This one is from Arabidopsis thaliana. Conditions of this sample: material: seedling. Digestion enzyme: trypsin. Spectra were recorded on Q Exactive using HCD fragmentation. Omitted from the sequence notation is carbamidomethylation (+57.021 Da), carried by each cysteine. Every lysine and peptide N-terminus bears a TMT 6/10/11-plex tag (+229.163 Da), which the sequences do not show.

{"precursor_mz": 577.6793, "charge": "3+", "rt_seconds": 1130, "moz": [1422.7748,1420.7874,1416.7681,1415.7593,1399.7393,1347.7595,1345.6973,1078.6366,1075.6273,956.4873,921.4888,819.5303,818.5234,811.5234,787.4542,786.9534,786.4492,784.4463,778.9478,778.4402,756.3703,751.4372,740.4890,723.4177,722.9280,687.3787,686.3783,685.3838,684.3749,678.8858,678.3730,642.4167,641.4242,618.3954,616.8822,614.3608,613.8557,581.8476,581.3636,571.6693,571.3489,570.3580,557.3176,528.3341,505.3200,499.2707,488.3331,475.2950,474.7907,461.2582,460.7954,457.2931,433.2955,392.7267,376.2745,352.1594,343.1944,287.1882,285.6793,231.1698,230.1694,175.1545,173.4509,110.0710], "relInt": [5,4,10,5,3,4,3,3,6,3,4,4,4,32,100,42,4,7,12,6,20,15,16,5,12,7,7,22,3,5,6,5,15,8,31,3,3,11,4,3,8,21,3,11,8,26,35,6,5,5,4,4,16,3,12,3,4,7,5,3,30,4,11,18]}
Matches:
1) GPDAADKLEK, 99%
Calculated mass: 1730.0183 Da
Precursor mass error: -1.3 ppm
Share of listed intensity explained: 30%
Bond coverage: 7 of 9
Observed mass: 1730.016 Da
Order not shown by the fragments: P2-D3, A5-D6
Explained peaks:
- whole tag, 230.1694
- b1, 287.1882
- y1, 376.2745
- y4++, 488.3331
- b3, 499.2707
- y2, 505.3200
- b7++, 557.3176
- p-H2O+++, 571.6693
- y6++, 581.3636
- b8++, 613.8557
- b8++ M+1, 614.3608
- y7++, 616.8822
- y3, 618.3954
- b9++, 678.3730
- y9++, 722.9280
- b6, 756.3703